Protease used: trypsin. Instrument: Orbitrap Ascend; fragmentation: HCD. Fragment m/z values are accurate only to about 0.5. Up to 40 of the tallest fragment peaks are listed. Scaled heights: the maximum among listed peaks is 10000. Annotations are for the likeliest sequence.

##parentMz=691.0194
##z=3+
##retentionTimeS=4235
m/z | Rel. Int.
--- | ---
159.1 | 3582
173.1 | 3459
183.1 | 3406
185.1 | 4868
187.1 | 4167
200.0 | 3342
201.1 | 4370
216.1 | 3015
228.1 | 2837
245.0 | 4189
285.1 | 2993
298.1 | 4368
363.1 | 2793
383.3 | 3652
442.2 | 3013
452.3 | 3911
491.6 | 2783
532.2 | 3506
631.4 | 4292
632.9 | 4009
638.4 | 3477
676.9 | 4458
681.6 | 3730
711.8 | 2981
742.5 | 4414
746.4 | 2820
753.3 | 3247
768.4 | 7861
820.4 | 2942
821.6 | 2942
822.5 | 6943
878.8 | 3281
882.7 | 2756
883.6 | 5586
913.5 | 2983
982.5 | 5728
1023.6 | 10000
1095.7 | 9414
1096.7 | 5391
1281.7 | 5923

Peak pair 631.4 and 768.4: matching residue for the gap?
The separation is 137.0, consistent with histidine (H) at residue mass 137.1.

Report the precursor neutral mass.
From (m/z − 1.00728) × 3 we get 2070.036 Da.

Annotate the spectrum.
185.1 [y1 +R(+10.01)], 532.2 [y4 +YAI], 631.4 [y5 +V], 768.4 [y6 +H], 883.6 [y7 +D], 442.2 [y7^2+], 982.5 [y8 +V], 491.6 [y8^2+], 1095.7 [y9 +L], 1281.7 [y10 +W], 676.9 [y11^2+ +A], 742.5 [y12^2+ +M], 822.5 [y13^2+ +C(+57.02)], 878.8 [y14^2+ +L], 228.1 [b2 +LN], 913.5 [y15-H2O^2+], 711.8 [b12-H2O^2+], 298.1 [y2 or b3-NH3], 159.1 [imm(W)], 1096.7 [y9 M+1]

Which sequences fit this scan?
1. LNSLC(+57.02)MAWLVDHVYAIR(+10.01)	confident, 99%

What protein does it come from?
Serine/threonine-protein phosphatase 2A 65 kDa regulatory subunit A alpha isoform (PPP2R1A, P30153), residues 443 to 459; the same sequence is also encoded elsewhere (other genes: 1).

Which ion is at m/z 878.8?
Ion: y14^2+. m/z: 878.8. Corresponds to the last 14 residues (LCMAWLVDHVYAIR), charge 2+.

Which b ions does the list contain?
b2.

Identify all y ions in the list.
y1, y4, y5, y6, y7, y8, y9, y10, y11, y12, y13 and y14.